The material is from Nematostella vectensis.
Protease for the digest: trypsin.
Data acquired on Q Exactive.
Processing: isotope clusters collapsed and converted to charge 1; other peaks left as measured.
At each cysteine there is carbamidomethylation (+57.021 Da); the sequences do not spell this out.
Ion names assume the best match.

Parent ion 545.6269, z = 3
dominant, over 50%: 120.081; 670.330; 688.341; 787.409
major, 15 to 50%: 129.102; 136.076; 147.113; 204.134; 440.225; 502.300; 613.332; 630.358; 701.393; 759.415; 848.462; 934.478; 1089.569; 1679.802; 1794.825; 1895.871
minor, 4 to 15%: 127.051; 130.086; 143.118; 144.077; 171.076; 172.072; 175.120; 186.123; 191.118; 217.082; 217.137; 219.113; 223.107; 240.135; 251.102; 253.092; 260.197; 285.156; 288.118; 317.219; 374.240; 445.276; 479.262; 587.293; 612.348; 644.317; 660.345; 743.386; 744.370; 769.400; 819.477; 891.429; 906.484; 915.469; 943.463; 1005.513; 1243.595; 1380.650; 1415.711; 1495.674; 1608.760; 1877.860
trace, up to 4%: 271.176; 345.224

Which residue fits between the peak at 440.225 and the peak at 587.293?
Gap 147.068: phenylalanine (F), residue mass 147.068.

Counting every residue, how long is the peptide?
Its length is 16 residues.

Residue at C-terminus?
It is lysine (K).

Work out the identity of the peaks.
ion	m/z
Imm-F	120.081
y1-H2O	129.102
y1-NH3	130.086
y1	147.113
y2-H2O	186.123
int(FA-CO)	191.118
y2	204.134
int(FA)	219.113
y3	317.219
y4	374.240
b4	440.225
y5	445.276
y6	502.300
b5	587.293
y7-NH3	613.332
y7	630.358
a6	660.345
b6-H2O	670.330
b6	688.341
y8	701.393
a7	759.415
b7-H2O	769.400
b7	787.409
y9	848.462
a8	906.484
b8	934.478
b9	1005.513

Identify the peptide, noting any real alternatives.
RPADFTVFAQGAGLGK
Probability: 99%

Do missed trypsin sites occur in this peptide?
Missed sites: 0.

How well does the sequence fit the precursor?
From the calculated m/z, 545.6265, an error of +0.8 ppm follows.

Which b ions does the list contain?
b4, b5, b6, b7, b8 and b9.

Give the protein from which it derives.
Calponin-homology (CH) domain-containing protein (NEMVEDRAFT_v1g239614, A7RNL3), residues 622 to 637.